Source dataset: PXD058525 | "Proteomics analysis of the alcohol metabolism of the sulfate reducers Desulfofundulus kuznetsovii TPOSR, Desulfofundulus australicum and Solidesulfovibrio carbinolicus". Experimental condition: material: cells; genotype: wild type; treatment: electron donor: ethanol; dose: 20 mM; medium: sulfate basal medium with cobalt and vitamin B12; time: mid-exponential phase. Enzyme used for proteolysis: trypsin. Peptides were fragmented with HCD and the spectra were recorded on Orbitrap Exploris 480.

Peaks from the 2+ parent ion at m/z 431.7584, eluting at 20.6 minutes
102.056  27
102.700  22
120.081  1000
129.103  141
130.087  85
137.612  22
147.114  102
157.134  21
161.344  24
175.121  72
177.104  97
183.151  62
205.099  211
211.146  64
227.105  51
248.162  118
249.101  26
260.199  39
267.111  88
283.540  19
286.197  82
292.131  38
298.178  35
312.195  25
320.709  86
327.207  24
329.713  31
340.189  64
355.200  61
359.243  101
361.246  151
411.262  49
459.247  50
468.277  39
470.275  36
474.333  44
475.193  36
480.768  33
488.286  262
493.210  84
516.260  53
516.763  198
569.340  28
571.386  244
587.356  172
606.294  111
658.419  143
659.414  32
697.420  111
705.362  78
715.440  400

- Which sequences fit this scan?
  FGSPIITK (prob. 99%)

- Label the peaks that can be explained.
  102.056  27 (?)
102.700  22 (?)
120.081  1000 (immonium F)
129.103  141 (y1-H2O)
130.087  85 (y1-NH3)
137.612  22 (?)
147.114  102 (y1)
157.134  21 (?)
161.344  24 (?)
175.121  72 (?)
177.104  97 (a2)
183.151  62 (int(PI-CO))
205.099  211 (b2)
211.146  64 (int(PI))
227.105  51 (?)
248.162  118 (y2)
249.101  26 (?)
260.199  39 (?)
267.111  88 (?)
283.540  19 (?)
286.197  82 (y5 2+)
292.131  38 (b3)
298.178  35 (int(SPI))
312.195  25 (?)
320.709  86 (y6-H2O 2+)
327.207  24 (?)
329.713  31 (y6 2+)
340.189  64 (?)
355.200  61 (int(GSPI))
359.243  101 (?)
361.246  151 (y3)
411.262  49 (int(SPII))
459.247  50 (?)
468.277  39 (?)
470.275  36 (?)
474.333  44 (y4)
475.193  36 (?)
480.768  33 (?)
488.286  262 (?)
493.210  84 (?)
516.260  53 (?)
516.763  198 (?)
569.340  28 (?)
571.386  244 (y5)
587.356  172 (?)
606.294  111 (?)
658.419  143 (y6)
659.414  32 (?)
697.420  111 (?)
705.362  78 (?)
715.440  400 (y7)

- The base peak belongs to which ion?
  The peak at m/z 120.081 is assigned to immonium F, which represents the immonium ion of phenylalanine.